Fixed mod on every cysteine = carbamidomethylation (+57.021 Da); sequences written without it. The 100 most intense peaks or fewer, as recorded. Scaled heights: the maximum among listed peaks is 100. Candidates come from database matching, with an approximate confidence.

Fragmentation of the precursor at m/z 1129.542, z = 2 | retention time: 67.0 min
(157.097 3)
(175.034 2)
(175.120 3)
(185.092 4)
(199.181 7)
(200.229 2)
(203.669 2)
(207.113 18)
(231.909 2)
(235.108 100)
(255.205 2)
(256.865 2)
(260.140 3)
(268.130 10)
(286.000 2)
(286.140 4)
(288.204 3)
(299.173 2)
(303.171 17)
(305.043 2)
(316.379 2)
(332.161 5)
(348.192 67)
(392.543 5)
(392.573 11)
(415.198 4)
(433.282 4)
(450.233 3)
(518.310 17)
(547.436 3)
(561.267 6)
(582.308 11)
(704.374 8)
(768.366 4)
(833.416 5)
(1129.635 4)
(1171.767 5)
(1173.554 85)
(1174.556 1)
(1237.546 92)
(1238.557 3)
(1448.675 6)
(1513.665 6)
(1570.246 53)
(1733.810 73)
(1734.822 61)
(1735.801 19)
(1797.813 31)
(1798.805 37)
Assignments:
- 175.120: y1
- 288.204: y2
- 582.308: y4
- 768.366: y6
- 1237.546: y10
- 1797.813: y15
- 235.108: b2
- 348.192: b3
- 518.310: y4-CH4SO
- 704.374: y6-CH4SO
- 833.416: y7-CH4SO
- 1173.554: y10-CH4SO
- 1448.675: y12-CH4SO
- 1733.810: y15-CH4SO
- 207.113: a2
- 157.097: internal PS-CO
- 185.092: internal PS
- 268.130: internal PST-H2O
- 286.140: internal PST
- 561.267: internal PSTFQ
- 1174.556: y10-CH4SO 13C
- 1238.557: y10 13C
- 1734.822: y15-CH4SO 13C
- 1798.805: y15 13C
Proposed peptides:
#1 YAIIPSTFQPNEEADFM[Oxidation]LR (probable)
Modified residues: oxidation on M17 | Molecular formula: C102H152N24O32S | Calculated monoisotopic mass: 2257.0725 Da | Matched intensity: 79% | Bonds covered: 8 of 18 | Measured neutral mass: 2257.069 Da | Order not shown by the fragments: Y1-A2, P5-Q9, P10-E13, A14-D15, F16-M17

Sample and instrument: The sample analysed here came from Schistosoma mansoni. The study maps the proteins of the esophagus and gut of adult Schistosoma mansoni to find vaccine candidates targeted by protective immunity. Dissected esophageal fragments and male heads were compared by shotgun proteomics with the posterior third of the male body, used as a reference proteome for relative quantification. The sample: material: esophageal fragment; time: adult, 45 days after mouse infection. Digestion enzyme: trypsin.